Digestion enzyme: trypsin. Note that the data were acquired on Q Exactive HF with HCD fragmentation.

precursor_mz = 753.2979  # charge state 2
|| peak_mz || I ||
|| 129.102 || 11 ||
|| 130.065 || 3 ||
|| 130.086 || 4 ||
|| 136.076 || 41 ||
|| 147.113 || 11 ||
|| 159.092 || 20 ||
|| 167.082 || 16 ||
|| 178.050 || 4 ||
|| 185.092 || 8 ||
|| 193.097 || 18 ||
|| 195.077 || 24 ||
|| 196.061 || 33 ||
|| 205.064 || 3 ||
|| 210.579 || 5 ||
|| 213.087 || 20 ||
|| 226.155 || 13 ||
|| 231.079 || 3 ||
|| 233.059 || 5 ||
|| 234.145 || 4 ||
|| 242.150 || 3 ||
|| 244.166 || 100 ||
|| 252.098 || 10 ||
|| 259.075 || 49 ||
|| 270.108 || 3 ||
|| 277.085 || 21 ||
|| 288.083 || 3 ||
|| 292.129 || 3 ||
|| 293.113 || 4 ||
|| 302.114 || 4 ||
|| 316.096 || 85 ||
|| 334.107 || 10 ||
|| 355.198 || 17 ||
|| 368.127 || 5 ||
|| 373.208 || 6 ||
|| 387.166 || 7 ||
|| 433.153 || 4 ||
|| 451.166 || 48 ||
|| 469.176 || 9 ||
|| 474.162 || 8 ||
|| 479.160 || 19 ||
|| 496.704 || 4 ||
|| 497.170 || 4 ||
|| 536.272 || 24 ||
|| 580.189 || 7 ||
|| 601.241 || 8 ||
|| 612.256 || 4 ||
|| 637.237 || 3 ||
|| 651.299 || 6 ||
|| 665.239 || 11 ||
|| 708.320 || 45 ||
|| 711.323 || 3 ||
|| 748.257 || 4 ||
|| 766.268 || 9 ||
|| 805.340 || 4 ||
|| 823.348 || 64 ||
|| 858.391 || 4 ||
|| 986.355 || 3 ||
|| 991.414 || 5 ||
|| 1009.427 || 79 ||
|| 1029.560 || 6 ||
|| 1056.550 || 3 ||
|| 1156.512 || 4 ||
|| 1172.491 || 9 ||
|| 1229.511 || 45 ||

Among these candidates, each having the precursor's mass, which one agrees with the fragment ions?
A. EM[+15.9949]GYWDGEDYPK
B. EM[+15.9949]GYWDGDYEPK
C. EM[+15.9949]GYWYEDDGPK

(B)
Matches (b and y ions) = 11 for A, 13 for B and 9 for C.

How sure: almost certain
Peak assignments: 129.102 -> y1-18 | 130.086 -> y1-17 | 136.076 -> immonium Y | 147.113 -> y1 | 159.092 -> immonium W | 205.064 -> int(M[+15.9949]G) | 213.087 -> b2-64 | 226.155 -> y2-18 | 244.166 -> y2 | 259.075 -> b2-18 | 270.108 -> b3-64 | 277.085 -> b2 | 288.083 -> int(DGD) | 293.113 -> int(YE) | 302.114 -> int(WD) | 316.096 -> b3-18 | 334.107 -> b3 | 355.198 -> y3-18 | 368.127 -> int(M[+15.9949]GY) | 373.208 -> y3 | 469.176 -> a4 | 474.162 -> int(WDGD) | 479.160 -> b4-18 | 496.704 -> y8-17^2 | 497.170 -> b4 | 536.272 -> y4 | 651.299 -> y5 | 665.239 -> b5-18 | 708.320 -> y6 | 805.340 -> y7-18 | 823.348 -> y7 | 991.414 -> y8-18 | 1009.427 -> y8 | 1172.491 -> y9 | 1229.511 -> y10